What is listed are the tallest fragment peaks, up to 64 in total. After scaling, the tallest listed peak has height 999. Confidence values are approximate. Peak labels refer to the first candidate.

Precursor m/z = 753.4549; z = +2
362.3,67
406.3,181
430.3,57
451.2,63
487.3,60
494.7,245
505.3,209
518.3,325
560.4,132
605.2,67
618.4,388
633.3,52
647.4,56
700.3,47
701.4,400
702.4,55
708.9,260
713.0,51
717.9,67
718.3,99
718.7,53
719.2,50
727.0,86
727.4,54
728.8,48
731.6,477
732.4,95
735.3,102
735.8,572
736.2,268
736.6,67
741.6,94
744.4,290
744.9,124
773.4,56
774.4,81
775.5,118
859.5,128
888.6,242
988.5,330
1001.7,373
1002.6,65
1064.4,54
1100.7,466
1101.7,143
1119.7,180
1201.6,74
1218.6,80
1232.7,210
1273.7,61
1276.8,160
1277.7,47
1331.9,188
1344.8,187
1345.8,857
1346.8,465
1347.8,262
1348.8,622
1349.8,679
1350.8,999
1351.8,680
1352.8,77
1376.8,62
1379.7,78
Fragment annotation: b1+ 406.3; b2-H2O+ 487.3; b2+ 505.3; y4+ 518.3; b3+ 618.4; y5+ 647.4; b4+ 731.6; b4+ M+1 732.4; precursor-H2O++ 744.4; y6+ 775.5; b5+ 859.5; y7+ 888.6; b6+ 988.5; y8+ 1001.7; y8+ M+1 1002.6; y9+ 1100.7; b7+ 1119.7; b8+ 1232.7; b9+ 1331.9
Ranking:
  [TMTpro]-TVLIQEMIVR - 0.99
Modified residues: a TMTpro tag on the N-terminus | Precursor mass error: -1.3 ppm | Taxon: Streptomyces formicae | Order not fixed by the main ion series: none

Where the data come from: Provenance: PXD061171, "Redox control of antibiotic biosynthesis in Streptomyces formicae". The sample under study is from Streptomyces formicae. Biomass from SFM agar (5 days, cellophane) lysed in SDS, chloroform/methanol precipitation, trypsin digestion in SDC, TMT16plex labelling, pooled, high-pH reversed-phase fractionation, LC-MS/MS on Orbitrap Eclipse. The sample: material: whole-cell biomass; medium: SFM agar; time: 5 days growth. Digest: trypsin. The fragmentation method was CID, and the measurements were made on Orbitrap Eclipse. Fragment tolerance: 0.5 m/z.